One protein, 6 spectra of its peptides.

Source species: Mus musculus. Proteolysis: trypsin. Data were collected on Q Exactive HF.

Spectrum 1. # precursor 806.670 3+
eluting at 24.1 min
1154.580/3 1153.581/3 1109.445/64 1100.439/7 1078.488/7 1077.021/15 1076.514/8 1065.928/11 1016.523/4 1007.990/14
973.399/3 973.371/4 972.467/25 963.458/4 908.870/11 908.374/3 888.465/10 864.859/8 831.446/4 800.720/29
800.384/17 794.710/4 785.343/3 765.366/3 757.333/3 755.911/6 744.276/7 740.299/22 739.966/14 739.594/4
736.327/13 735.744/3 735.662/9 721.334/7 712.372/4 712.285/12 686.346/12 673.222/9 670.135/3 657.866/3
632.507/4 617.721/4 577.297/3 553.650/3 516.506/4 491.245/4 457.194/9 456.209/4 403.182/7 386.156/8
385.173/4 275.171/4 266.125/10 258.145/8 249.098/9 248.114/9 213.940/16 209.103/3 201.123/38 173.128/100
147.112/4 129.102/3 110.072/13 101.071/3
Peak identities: {"y1+ +K": 147.11, "y2+ +Q": 275.17, "y4+ +SE": 491.25, "y6+ +TE": 721.33, "y8+ +LE": 963.46, "y9+ +D": 1078.49, "y14++": 864.86, "y15++ +S": 908.37, "y18++ +GEE": 1065.93, "y19++ +S": 1109.45, "y19+++": 739.97, "b2+ +TV": 201.12, "y1-H2O+": 129.10, "y2-NH3+": 258.15, "y19-H2O++": 1100.44, "b5-H2O+": 456.21, "a2+": 173.13, "immonium Q": 101.07, "immonium H": 110.07, "y19+++ 13C": 740.30}
Sequence: TVSGEESHC(cam)ESHDLETESEQK
Conf.: almost certain

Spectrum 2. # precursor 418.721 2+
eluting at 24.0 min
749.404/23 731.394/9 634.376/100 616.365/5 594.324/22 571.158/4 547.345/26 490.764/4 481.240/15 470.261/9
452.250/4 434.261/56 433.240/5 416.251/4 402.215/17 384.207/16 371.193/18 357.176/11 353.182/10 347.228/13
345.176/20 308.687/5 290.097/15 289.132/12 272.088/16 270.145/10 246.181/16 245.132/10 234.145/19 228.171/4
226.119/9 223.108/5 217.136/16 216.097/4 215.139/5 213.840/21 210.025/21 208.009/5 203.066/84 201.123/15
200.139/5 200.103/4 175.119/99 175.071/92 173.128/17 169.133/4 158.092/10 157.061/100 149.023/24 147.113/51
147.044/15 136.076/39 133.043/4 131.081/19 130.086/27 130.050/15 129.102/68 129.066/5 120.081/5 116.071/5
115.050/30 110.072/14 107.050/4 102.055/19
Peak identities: {"y1+ +K": 147.11, "y2+ +V": 246.18, "y3+ +T": 347.23, "y4+ +S": 434.26, "y5+ +L": 547.35, "y6+ +S": 634.38, "y7+ +D": 749.40, "b2+ +SD": 203.07, "b3+ +S": 290.10, "y1-H2O+": 129.10, "y1-NH3+": 130.09, "y2-H2O+": 228.17, "y4-H2O+": 416.25, "y6-H2O+": 616.37, "y6-H2O++": 308.69, "y7-H2O+": 731.39, "b3-H2O+": 272.09, "a2+": 175.07}
Sequence: SDSLSTVK
Conf.: almost certain

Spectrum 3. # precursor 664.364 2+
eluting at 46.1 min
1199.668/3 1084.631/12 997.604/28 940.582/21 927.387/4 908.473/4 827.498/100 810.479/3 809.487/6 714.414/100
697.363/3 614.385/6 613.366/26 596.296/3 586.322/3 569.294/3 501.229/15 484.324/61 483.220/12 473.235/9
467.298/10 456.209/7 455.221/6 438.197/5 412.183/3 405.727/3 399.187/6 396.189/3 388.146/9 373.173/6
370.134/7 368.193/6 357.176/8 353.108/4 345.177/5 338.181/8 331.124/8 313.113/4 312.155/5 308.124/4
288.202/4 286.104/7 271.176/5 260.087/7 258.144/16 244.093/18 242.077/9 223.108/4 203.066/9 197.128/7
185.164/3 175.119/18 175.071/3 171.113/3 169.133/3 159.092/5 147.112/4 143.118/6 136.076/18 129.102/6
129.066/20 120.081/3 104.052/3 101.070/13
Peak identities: {"y1+ +R": 175.12, "y2+ +I": 288.20, "y4+ +PV": 484.32, "y5+ +E": 613.37, "y6+ +T": 714.41, "y7+ +L": 827.50, "y8+ +L": 940.58, "y9+ +G": 997.60, "y10+ +S": 1084.63, "y11+ +D": 1199.67, "b2+ +GA": 129.07, "b3+ +D": 244.09, "b4+ +S": 331.12, "b5+ +G": 388.15, "b6+ +L": 501.23, "y2-NH3+": 271.18, "y4-NH3+": 467.30, "y7-H2O+": 809.49, "y7-NH3+": 810.48, "b4-H2O+": 313.11, "b5-H2O+": 370.13, "b6-H2O+": 483.22, "a2+": 101.07, "a6+": 473.24, "GL-CO internal": 143.12, "PV-CO internal": 169.13, "GL internal": 171.11, "DS-CO internal": 175.07, "PV internal": 197.13, "DS internal": 203.07, "DSG-H2O internal": 242.08, "SGL internal": 258.14, "DSG internal": 260.09, "DSGL internal": 373.17}
Sequence: GADSGLLTEPVIR
Conf.: almost certain

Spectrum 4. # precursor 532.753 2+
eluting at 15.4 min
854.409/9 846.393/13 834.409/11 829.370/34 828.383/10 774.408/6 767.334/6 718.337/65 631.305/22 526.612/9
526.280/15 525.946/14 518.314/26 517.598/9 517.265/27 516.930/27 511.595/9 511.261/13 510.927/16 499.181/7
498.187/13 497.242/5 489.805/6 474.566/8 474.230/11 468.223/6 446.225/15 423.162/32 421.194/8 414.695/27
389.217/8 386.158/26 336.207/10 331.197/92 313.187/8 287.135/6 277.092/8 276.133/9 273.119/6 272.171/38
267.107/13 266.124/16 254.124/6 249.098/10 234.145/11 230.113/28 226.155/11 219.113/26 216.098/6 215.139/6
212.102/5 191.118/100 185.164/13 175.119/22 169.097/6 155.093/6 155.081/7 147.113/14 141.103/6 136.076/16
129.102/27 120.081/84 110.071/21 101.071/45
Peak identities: {"y1+ +K": 147.11, "y2+ +S": 234.15, "y3+ +P": 331.20, "y4+ +D": 446.23, "y6+ +GQ": 631.31, "y7+ +S": 718.34, "y8+ +Q": 846.39, "b2+ +AF": 219.11, "y1-H2O+": 129.10, "y3-H2O+": 313.19, "y8-H2O+": 828.38, "y8-NH3+": 829.37, "y8-H2O++": 414.70, "a2+": 191.12, "QS internal": 216.10, "QSG internal": 273.12, "FQ internal": 276.13, "immonium Q": 101.07, "immonium F": 120.08}
Sequence: AFQSGQDPSK
Conf.: almost certain

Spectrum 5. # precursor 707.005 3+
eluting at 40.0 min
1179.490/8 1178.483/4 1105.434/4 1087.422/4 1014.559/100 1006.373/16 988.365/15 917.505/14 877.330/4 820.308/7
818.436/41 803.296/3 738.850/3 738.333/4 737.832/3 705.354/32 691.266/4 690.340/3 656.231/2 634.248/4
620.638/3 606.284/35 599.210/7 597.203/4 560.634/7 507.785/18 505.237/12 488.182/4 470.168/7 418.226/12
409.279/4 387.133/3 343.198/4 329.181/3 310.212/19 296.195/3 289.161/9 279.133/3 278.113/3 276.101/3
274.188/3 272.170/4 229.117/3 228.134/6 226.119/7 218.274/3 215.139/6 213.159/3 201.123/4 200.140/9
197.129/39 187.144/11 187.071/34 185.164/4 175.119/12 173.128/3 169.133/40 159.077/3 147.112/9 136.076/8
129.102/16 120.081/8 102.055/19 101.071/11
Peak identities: {"y1+ +R": 175.12, "y2+ +N": 289.16, "y4+ +SE": 505.24, "y5+ +T": 606.28, "y6+ +V": 705.35, "y7+ +L": 818.44, "y8+ +V": 917.51, "y9+ +P": 1014.56, "y9++": 507.79, "b2+ +QM(ox)": 276.10, "b6+": 634.25, "b7+ +G": 691.27, "b8+ +E": 820.31, "b9+ +G": 877.33, "b10+ +E": 1006.37, "b11+ +V": 1105.43, "b4-NH3+": 387.13, "b5-NH3+": 488.18, "b8-NH3+": 803.30, "b10-H2O+": 988.37, "b11-H2O+": 1087.42, "a1+": 101.07, "GT internal": 159.08, "VP-CO internal": 169.13, "VT-CO internal": 173.13, "VL-CO internal": 185.16, "EG internal": 187.07, "VP internal": 197.13, "VT internal": 201.12, "VL internal": 213.16, "EV internal": 229.12, "VPV internal": 296.20, "PVL internal": 310.21, "VPVL internal": 409.28, "immonium E": 102.06}
Sequence: QM(ox)AGTEGEGEVPVLVTSENR
Conf.: almost certain

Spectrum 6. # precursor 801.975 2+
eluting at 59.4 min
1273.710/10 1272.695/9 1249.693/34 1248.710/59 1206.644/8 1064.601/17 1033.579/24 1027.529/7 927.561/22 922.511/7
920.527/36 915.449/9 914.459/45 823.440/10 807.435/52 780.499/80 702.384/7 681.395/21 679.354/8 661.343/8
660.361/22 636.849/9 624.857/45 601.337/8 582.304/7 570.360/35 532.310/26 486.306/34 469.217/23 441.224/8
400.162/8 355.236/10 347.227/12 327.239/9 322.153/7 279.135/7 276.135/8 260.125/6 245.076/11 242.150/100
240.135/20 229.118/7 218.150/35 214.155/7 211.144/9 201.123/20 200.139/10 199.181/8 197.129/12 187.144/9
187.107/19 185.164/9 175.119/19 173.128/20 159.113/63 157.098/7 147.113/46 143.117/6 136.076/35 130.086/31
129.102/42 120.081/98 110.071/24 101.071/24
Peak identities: {"y1+ +K": 147.11, "y2+ +A": 218.15, "y6+": 570.36, "y8+ +PL": 780.50, "y9+ +F": 927.56, "y12+ +PSH": 1248.71, "y12++": 624.86, "y13++ +L": 681.40, "b3+ +AGI": 242.15, "b4+ +L": 355.24, "b8+": 823.44, "b10+ +PL": 1033.58, "b12++ +PA": 601.34, "b13+ +A": 1272.70, "b13++": 636.85, "y1-H2O+": 129.10, "y1-NH3+": 130.09, "y2-H2O+": 200.14, "y2-NH3+": 201.12, "a2+": 101.07, "a3+": 214.16, "a4+": 327.24, "LP internal": 211.14, "PAA internal": 240.14, "PSHF internal": 469.22, "PSHFPL internal": 679.35, "immonium H": 110.07, "immonium F": 120.08}
Sequence: AGILPSHFPLPAAIAK
Conf.: almost certain
Probable co-eluting peptide: SVDETTQAM(ox)AFDGIIFQGQSLK (3+), giving b2+ 187.11, y3+ 347.23, y5+ 532.31, y6+ 660.36, y7+ 807.44

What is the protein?
Ankyrin-2 (Ank2, Q8C8R3).